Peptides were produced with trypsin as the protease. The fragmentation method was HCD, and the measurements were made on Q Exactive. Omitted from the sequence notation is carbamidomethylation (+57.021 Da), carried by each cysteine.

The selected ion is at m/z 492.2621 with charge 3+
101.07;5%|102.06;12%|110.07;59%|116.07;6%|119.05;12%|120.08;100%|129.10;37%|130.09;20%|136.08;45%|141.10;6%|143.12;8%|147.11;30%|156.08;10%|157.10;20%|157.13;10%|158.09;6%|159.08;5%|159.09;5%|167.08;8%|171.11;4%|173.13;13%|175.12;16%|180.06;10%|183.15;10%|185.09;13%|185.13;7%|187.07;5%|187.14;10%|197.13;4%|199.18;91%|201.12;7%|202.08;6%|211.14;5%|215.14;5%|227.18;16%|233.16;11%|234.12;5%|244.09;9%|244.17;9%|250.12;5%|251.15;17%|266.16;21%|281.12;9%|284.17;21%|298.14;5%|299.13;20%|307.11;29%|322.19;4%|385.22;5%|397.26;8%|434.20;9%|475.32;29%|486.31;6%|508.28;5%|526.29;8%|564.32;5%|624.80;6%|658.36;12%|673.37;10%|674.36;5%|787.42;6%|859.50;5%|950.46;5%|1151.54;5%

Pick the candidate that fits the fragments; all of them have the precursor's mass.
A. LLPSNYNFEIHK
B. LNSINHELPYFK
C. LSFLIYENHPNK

Candidate A: LLPSNYNFEIHK.

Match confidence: 99%
Peak annotations: 147.11 -> y1 | 284.17 -> y2 | 397.26 -> y3 | 526.29 -> y4 | 673.37 -> y5 | 787.42 -> y6 | 950.46 -> y7 | 1151.54 -> y9 | 624.80 -> y10²⁺ | 227.18 -> b2 | 129.10 -> y1-H2O | 130.09 -> y1-NH3 | 266.16 -> y2-H2O | 508.28 -> b5-NH3 | 199.18 -> a2 | 157.10 -> int(PS-CO) | 167.08 -> int(PS-H2O) | 183.15 -> int(LP-CO) | 185.09 -> int(PS) | 202.08 -> int(SN) | 211.14 -> int(LP) | 251.15 -> int(IH) | 281.12 -> int(PSN-H2O) | 299.13 -> int(PSN) | 102.06 -> immonium E | 110.07 -> immonium H | 120.08 -> immonium F | 136.08 -> immonium Y